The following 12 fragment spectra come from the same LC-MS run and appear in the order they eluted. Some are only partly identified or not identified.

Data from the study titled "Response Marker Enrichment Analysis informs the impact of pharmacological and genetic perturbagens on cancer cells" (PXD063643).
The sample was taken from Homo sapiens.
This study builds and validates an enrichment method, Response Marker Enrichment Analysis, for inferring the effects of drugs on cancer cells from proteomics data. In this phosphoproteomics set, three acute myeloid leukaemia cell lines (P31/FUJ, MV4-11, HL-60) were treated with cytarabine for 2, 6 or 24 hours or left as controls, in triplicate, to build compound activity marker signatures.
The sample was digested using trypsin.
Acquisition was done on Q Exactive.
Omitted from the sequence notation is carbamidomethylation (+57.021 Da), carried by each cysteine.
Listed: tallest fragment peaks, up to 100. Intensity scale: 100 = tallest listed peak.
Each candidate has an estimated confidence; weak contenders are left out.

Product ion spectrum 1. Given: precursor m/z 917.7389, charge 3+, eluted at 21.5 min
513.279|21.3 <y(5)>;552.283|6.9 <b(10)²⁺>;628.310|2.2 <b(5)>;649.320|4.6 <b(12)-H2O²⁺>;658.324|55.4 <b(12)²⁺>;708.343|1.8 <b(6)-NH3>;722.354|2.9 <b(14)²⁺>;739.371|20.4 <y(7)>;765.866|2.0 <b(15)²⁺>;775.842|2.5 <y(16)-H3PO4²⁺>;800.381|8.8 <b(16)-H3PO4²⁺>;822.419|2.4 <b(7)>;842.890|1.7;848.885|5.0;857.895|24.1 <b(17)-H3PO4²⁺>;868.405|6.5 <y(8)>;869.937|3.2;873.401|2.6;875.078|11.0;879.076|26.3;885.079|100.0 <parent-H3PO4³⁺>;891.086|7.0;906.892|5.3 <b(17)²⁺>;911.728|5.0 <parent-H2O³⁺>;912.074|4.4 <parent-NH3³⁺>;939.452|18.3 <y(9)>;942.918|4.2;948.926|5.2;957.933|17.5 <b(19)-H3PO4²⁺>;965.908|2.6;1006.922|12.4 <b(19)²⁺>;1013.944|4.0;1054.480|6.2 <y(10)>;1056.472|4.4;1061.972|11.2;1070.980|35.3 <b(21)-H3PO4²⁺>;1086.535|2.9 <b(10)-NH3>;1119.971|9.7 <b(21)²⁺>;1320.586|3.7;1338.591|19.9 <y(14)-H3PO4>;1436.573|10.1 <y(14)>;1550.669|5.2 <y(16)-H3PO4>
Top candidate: RREEGPPPPSPDGASS(+79.97)DAEPEPPSGR - favoured, 80% or RREEGPPPPSPDGAS(+79.97)SDAEPEPPSGR - outside chance, 10%
Neutral mass: 2750.195 Da

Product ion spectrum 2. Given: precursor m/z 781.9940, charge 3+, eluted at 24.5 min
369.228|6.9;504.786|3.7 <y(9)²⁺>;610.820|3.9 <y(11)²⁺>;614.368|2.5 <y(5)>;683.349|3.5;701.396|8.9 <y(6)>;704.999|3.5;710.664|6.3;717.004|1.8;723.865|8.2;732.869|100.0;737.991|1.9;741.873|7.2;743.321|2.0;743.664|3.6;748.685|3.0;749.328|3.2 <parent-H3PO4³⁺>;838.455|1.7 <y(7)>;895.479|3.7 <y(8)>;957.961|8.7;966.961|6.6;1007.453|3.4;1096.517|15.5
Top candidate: T(+79.97)NSSDSERS(+79.97)PDLGHSTQIPR - outside chance, 20% or TNSS(+79.97)DSERS(+79.97)PDLGHSTQIPR - outside chance, 20% or TNS(+79.97)SDSERS(+79.97)PDLGHSTQIPR - outside chance, 15% or TNSSDS(+79.97)ERS(+79.97)PDLGHSTQIPR - outside chance, 10%
Neutral mass: 2342.960 Da

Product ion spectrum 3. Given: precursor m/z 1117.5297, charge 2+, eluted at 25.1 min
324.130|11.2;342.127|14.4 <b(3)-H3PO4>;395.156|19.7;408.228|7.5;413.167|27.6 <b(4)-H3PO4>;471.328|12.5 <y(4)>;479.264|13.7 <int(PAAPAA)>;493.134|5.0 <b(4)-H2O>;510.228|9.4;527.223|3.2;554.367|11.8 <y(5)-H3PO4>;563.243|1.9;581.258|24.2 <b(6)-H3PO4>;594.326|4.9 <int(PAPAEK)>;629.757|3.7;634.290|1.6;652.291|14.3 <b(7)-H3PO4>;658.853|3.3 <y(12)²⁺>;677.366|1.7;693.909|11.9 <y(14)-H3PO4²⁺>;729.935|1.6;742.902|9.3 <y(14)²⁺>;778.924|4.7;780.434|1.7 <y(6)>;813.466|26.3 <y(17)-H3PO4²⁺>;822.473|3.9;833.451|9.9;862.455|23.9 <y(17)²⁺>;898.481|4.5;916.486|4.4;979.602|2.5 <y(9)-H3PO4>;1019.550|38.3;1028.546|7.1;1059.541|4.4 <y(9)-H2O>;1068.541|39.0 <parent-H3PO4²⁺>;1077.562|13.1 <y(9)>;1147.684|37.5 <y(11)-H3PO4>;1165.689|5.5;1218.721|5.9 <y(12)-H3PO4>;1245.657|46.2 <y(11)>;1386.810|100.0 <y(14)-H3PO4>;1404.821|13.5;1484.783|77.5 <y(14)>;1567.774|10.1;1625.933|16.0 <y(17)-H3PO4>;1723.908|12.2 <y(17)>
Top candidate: (+42.01)-S(+79.97)ETAPAAPAAPAPAEKT(+79.97)PVKK - favoured, 75% or (+42.01)-SET(+79.97)APAAPAAPAPAEKT(+79.97)PVKK - outside chance, 20%
Neutral mass: 2233.045 Da

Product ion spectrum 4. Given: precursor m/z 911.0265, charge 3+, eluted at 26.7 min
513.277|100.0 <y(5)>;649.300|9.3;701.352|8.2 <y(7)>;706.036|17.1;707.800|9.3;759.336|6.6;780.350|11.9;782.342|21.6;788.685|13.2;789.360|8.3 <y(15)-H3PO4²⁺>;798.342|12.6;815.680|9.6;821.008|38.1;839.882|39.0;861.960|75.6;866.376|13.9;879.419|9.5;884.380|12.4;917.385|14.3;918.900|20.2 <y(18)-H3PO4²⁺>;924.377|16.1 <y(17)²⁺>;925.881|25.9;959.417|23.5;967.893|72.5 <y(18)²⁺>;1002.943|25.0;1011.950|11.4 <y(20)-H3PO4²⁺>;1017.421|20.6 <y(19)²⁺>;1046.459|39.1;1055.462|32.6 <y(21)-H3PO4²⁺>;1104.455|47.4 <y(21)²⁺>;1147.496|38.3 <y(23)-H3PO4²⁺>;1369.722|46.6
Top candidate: ATS(+79.97)PSSSVSGDFDDGHHS(+79.97)VSTPGPSR - uncertain, 60% or ATS(+79.97)PSSSVSGDFDDGHHSVST(+79.97)PGPSR - outside chance, 10% or ATS(+79.97)PSSSVSGDFDDGHHSVS(+79.97)TPGPSR - outside chance, 5% or AT(+79.97)SPSSSVSGDFDDGHHS(+79.97)VSTPGPSR - outside chance, 5%
Neutral mass: 2730.058 Da

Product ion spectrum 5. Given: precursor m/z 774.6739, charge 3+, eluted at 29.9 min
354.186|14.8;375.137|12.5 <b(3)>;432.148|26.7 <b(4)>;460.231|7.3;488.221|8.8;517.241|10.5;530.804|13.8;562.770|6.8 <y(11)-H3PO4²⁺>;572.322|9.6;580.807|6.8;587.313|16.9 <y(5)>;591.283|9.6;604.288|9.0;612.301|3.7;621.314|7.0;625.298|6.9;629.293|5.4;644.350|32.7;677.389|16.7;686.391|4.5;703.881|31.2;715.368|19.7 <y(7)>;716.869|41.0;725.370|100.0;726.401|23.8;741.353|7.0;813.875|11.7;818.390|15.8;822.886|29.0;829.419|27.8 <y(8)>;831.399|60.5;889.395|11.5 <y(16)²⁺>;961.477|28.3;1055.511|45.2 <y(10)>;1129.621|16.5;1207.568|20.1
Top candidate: NEMGIPQQTTS(+79.97)PENAGPQNTK - probable, 85%
Mods: phosphorylation on S11
Calculated mass: 2320.9995 Da
Precursor mass error: +0.2 ppm
Neutral mass: 2321.000 Da

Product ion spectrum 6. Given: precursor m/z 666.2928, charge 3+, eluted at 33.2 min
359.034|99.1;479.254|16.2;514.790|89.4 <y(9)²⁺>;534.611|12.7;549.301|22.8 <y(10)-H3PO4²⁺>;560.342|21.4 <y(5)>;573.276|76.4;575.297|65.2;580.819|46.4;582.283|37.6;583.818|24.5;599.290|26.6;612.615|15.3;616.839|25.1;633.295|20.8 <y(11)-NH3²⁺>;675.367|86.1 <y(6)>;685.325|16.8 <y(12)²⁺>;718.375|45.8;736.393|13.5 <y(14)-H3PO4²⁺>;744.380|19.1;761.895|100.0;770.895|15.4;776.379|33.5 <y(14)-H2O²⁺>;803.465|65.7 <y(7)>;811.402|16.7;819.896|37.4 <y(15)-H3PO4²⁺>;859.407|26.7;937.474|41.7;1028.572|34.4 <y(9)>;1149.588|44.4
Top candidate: YPS(+79.97)SISSS(+79.97)PQKDLTQAK - uncertain, 40% or YPSS(+79.97)ISSS(+79.97)PQKDLTQAK - uncertain, 40%
Neutral mass: 1995.857 Da

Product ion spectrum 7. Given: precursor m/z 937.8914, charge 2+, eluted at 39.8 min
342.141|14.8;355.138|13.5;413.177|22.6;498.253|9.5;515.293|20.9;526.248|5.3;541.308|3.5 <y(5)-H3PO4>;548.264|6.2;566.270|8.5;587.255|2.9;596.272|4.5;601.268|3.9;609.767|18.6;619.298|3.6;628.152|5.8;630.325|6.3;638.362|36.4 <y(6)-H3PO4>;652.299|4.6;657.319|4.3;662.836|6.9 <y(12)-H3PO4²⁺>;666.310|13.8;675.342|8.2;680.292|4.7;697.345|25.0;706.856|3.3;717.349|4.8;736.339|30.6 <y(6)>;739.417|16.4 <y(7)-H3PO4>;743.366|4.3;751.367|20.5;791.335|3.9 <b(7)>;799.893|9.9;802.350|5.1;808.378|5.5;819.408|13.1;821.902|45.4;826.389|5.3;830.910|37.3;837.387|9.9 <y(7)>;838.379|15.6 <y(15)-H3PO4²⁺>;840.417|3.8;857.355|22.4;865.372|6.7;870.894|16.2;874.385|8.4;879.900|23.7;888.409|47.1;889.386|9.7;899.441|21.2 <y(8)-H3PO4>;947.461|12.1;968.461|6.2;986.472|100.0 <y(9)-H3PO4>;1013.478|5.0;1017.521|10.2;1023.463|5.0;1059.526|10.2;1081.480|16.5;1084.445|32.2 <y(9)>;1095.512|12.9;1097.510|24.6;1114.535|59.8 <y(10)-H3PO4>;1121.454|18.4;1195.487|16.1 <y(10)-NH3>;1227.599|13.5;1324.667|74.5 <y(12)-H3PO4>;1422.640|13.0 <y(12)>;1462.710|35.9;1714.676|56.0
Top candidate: TPSS(+79.97)PLQSCTPSLS(+79.97)PR - uncertain, 50% or TPSS(+79.97)PLQSCTPS(+79.97)LSPR - outside chance, 20% or T(+79.97)PSSPLQSCTPSLS(+79.97)PR - outside chance, 10% or TPS(+79.97)SPLQSCTPSLS(+79.97)PR - outside chance, 10%
Neutral mass: 1873.768 Da

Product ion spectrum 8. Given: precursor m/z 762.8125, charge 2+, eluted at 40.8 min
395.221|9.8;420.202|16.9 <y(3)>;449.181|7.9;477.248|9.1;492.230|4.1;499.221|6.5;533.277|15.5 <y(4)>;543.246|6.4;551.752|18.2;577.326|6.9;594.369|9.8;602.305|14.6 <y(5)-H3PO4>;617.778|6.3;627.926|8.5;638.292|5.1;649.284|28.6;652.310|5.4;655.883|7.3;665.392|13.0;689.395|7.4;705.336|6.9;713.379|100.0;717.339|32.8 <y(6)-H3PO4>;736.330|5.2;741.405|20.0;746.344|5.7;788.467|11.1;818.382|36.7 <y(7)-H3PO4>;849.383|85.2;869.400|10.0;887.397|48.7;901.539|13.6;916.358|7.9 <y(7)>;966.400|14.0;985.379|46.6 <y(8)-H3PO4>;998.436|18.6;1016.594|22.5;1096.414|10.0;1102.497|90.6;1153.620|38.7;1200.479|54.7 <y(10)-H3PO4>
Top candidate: ILSQS(+79.97)TDS(+79.97)LNMR - probable, 85% or ILS(+79.97)QSTDS(+79.97)LNMR - outside chance, 10%
Mods: phosphorylation on S5 and phosphorylation on S8
Calculated mass: 1523.6092 Da
Precursor mass error: +0.8 ppm
Neutral mass: 1523.610 Da

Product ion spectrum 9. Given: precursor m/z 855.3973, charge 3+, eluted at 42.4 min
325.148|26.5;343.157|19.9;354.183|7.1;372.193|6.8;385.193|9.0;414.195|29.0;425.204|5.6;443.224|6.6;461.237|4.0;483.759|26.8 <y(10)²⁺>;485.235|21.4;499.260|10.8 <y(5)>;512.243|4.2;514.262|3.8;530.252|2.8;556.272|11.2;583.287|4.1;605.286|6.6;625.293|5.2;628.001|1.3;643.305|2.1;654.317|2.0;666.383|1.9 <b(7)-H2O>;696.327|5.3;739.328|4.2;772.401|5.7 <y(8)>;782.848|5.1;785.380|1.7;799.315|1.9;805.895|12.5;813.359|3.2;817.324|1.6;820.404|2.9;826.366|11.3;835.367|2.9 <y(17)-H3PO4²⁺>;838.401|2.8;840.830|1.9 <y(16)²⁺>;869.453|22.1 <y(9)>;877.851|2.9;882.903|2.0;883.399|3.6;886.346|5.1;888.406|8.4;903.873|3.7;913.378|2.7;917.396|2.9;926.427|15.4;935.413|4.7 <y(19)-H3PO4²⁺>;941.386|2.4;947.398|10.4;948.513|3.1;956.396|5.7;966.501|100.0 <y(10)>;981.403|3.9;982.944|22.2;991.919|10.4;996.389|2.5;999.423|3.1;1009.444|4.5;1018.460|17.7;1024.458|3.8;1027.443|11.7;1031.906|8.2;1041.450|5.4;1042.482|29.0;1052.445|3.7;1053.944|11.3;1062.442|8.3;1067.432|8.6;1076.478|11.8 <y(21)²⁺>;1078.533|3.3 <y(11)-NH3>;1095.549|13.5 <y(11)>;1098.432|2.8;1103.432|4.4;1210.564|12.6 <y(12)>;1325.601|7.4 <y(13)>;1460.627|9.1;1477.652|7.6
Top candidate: VAELALSLSS(+79.97)TSDDEPPSSVSHGAK - outside chance, 35% or VAELALSLS(+79.97)STSDDEPPSSVSHGAK - outside chance, 20% or VAELALSLSSTS(+79.97)DDEPPSSVSHGAK - outside chance, 15% or VAELALSLSST(+79.97)SDDEPPSSVSHGAK - outside chance, 15%
Neutral mass: 2563.170 Da

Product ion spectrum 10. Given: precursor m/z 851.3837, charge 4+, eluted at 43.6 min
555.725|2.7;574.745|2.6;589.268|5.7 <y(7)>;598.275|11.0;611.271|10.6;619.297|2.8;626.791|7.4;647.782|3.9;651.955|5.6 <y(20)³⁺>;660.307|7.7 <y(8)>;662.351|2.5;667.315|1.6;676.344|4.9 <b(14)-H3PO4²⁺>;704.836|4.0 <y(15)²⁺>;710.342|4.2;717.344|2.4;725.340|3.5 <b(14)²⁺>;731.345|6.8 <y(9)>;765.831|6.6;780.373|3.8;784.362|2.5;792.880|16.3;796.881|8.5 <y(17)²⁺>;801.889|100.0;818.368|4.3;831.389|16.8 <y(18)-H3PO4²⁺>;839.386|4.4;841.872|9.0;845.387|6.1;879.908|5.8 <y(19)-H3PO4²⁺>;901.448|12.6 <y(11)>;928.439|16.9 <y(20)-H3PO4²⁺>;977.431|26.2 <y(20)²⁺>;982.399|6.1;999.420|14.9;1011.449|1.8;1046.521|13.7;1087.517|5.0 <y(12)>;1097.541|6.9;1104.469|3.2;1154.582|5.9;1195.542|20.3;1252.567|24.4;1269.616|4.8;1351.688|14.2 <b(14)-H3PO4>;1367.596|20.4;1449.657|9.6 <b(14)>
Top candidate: KKGDGVLDS(+79.97)PDSGLPPS(+79.97)PSPSHWGLAAGGGGGER - favoured, 65% or KKGDGVLDSPDS(+79.97)GLPPS(+79.97)PSPSHWGLAAGGGGGER - outside chance, 15%
Neutral mass: 3401.506 Da

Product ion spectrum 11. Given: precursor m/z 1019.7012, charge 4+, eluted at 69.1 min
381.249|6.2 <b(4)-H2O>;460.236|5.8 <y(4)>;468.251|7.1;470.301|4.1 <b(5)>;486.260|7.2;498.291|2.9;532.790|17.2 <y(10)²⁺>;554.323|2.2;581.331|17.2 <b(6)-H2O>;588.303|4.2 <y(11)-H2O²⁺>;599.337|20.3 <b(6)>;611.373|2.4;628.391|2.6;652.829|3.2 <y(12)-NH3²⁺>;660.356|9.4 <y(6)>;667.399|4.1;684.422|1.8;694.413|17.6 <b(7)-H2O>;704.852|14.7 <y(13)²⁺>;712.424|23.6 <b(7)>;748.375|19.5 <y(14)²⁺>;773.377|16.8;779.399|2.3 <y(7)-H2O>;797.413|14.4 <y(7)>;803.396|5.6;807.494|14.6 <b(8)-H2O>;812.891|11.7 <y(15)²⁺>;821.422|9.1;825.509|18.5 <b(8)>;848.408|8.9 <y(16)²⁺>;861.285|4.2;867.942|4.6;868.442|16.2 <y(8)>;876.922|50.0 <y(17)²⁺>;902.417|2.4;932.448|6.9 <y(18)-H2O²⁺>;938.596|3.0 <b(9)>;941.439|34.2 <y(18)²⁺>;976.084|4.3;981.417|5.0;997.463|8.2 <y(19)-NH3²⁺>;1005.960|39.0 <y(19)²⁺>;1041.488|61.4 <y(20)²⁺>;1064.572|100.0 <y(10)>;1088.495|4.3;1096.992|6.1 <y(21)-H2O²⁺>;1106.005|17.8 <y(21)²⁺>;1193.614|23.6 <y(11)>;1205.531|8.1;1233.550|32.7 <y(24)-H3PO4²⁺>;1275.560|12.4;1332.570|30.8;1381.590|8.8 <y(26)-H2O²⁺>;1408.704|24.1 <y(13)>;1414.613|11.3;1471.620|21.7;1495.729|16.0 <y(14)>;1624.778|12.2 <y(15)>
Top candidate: LLTAAELLLDY(+79.97)DTGS(+79.97)EEAEEGAESSQEPVAHTVSEPK - uncertain, 55% or LLTAAELLLDYDT(+79.97)GS(+79.97)EEAEEGAESSQEPVAHTVSEPK - outside chance, 30% or LLTAAELLLDY(+79.97)DT(+79.97)GSEEAEEGAESSQEPVAHTVSEPK - outside chance, 10%
Neutral mass: 4074.776 Da

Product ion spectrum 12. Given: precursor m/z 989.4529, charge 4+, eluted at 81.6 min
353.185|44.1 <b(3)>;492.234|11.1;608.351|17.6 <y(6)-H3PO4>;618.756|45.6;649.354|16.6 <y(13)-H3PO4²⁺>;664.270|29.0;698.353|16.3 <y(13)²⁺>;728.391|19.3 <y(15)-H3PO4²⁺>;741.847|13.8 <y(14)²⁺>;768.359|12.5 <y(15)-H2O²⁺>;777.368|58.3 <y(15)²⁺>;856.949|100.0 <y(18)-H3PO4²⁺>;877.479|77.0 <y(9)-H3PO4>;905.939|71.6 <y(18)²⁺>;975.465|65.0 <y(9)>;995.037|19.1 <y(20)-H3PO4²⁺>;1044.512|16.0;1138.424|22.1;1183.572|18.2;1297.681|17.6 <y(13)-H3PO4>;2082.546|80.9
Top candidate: (-17.03)-QIQPS(+79.97)PPWSYDQSYQYLGSIASPSVHPATPIS(+79.97)PGR - outside chance, 25% or (-17.03)-QIQPSPPWS(+79.97)YDQSYQYLGSIASPSVHPATPIS(+79.97)PGR - outside chance, 10% or (-17.03)-QIQPSPPWSYDQS(+79.97)YQYLGSIASPSVHPATPIS(+79.97)PGR - outside chance, 10% or (-17.03)-QIQPSPPWSY(+79.97)DQSYQYLGSIASPSVHPATPIS(+79.97)PGR - outside chance, 5%
Neutral mass: 3953.782 Da